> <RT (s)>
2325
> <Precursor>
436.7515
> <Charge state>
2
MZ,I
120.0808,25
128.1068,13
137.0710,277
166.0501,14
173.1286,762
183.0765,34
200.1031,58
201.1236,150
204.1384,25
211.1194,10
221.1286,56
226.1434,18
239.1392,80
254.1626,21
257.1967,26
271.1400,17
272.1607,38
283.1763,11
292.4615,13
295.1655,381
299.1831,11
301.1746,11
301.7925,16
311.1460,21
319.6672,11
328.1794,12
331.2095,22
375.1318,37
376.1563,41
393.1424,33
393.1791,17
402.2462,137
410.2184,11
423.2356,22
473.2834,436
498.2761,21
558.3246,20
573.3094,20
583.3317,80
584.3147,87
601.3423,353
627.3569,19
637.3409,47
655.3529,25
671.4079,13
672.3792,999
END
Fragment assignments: 173.13 -> a2 | 200.10 -> int(AQ) | 201.12 -> b2 | 271.14 -> int(AQA) | 272.16 -> b3 | 299.18 -> int(AAR) | 301.17 -> y6 2+ | 328.18 -> y7-NH3 2+ | 331.21 -> y3 | 402.25 -> y4 | 473.28 -> y5 | 584.31 -> y6-NH3 | 601.34 -> y6 | 655.35 -> y7-NH3 | 672.38 -> y7
Rank 1: SLAQAARGV, probability 95%
Calculated mass: 871.4876 Da
Explained intensity: 68%
Bonds covered: 5 of 8
Source protein: Talin-1 (TLN1, Q9Y490)
Organism: Homo sapiens
Measured neutral mass: 871.488 Da
Order not shown by the fragments: S1-L2, R7-V9

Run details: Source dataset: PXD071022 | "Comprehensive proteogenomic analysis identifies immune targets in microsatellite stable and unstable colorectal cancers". The sample was prepared from Homo sapiens. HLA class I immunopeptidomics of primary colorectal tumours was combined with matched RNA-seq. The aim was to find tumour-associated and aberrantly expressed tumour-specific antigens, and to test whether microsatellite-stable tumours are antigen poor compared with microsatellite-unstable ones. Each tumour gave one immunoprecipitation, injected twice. Sample conditions: material: primary tumor tissue (colon); clinical group: colorectal adenocarcinoma; extract: HLA class I peptides (W6/32 immunoprecipitation). These are peptides measured without any protease digest. Data acquired on Orbitrap Ascend.